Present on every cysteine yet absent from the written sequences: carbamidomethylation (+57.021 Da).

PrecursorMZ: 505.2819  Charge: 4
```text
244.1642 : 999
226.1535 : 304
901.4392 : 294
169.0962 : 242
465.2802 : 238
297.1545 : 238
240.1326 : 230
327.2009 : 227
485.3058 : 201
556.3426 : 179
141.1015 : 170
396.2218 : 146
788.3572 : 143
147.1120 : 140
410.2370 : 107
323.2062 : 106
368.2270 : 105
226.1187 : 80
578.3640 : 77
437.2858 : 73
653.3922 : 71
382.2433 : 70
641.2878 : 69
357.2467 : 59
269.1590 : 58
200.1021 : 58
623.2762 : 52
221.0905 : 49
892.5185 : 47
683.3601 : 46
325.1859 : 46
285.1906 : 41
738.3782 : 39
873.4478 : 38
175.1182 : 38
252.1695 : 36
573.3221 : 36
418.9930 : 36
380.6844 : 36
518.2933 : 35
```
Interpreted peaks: y1+ +K 147.1120; y2+ +P 244.1642; y3+ +I 357.2467; y5+ +GA 485.3058; y6+ +A 556.3426; y7+ +P 653.3922; y7++ 327.2009; y10+ +PAA 892.5185; b2+ +YG 221.0905; b5+ +YKE 641.2878; b6+ +F 788.3572; b7+ +L 901.4392; b12++ 683.3601; y2-H2O+ 226.1535; b5-H2O+ 623.2762; a7+ 873.4478; internal-PA-CO 141.1015; internal-PA 169.0962; internal-AGA 200.1021; internal-PAG 226.1187; internal-PAA 240.1326; internal-APAG 297.1545; internal-PKP 323.2062; internal-KPAA 368.2270; internal-PAGAI 410.2370; internal-PKPAA 465.2802; internal-KEFL 518.2933
Match: YGYKEFLPKPAAPAGAIPK
Estimated confidence: 0.99
Theoretical neutral mass: 2017.1037 Da; Mass error: -2.6 ppm; Protein: 2-oxoacid:ferredoxin oxidoreductase, beta subunit (forB, A0A0K2G8D4); Residues: 280-298; Protein's organism: Nitrospira moscoviensis

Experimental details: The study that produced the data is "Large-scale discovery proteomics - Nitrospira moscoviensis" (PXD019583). Organism of origin: Nitrospira moscoviensis. Sample conditions: run type: fraction series; strain: M-1; genome: NZ_CP011801.1; material: cells; medium: NOB mineral salts medium with nitrite; setting: membrane bioreactor, steady state; extract: soluble protein fraction, high pH reversed-phase fractionated; fraction: high pH fraction 6. Protein digestion was performed with trypsin. Tandem mass spectra were obtained on Q Exactive.